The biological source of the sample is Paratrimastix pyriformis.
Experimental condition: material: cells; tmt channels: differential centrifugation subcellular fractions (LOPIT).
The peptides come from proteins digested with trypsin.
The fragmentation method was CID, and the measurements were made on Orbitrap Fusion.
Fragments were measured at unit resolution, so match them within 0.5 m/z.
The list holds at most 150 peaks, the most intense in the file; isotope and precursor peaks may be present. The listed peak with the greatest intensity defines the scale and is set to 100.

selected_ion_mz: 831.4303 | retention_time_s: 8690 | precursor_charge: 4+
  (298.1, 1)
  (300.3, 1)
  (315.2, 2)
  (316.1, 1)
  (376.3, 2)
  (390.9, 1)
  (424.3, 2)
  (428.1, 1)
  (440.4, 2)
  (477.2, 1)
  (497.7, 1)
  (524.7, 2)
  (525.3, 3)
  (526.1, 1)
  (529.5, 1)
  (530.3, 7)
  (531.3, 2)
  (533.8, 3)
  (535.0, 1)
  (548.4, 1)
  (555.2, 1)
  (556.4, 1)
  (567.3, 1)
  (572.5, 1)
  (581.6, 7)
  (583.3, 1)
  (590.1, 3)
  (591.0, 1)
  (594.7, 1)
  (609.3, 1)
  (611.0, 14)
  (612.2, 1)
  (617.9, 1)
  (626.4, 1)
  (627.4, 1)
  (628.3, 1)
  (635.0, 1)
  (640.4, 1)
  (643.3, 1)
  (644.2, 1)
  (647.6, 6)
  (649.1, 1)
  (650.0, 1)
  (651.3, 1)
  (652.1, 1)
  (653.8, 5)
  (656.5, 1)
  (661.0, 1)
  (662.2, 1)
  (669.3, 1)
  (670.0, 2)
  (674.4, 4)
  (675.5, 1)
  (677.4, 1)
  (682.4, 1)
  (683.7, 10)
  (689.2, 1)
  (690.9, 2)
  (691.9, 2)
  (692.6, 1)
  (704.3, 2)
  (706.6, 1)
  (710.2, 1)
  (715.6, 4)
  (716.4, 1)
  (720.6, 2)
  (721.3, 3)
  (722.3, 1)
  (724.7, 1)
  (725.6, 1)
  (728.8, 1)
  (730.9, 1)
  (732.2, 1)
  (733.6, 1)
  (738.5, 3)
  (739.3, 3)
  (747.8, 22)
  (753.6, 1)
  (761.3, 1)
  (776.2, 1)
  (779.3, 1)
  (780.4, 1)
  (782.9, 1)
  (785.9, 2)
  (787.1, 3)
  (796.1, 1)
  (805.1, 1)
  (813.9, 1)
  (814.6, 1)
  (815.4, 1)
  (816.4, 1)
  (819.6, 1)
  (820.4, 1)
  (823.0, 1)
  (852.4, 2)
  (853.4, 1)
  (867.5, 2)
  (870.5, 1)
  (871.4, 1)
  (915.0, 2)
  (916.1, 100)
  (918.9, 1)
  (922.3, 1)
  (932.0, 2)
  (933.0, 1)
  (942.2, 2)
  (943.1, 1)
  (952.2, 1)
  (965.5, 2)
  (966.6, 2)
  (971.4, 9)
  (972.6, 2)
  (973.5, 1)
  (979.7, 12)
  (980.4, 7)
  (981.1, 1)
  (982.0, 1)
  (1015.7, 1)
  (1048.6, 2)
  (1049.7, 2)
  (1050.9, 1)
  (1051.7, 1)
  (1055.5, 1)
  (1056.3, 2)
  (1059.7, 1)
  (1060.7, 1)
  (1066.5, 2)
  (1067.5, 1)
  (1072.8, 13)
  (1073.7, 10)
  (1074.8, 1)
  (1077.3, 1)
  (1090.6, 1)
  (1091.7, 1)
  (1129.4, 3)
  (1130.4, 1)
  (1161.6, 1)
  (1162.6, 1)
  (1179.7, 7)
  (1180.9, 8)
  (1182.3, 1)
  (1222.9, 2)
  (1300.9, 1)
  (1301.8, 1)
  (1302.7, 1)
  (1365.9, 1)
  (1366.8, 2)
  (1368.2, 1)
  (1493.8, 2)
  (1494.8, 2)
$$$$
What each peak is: 530.3 -> y3 +PGK[TMT6plex]; 611.0 -> y14+++; 979.7 -> y15++ +Q; 715.6 -> y16+++ +W; 965.5 -> b9; 683.7 -> b12++ +TLW; 747.8 -> b13++ +Q; 971.4 -> y15-NH3++; 738.5 -> b13-H2O++; 1072.8 -> y16++ or b18++; 531.3 -> y3 isotope
Best candidate: THGIEADQITLWQPYEFDLADVHLPGK[TMT6plex]
How sure: 99%
Mods: a TMT 6/10/11-plex tag on K27; Error: +1.4 ppm; Intensity explained: 24%; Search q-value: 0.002; Observed mass: 3321.692 Da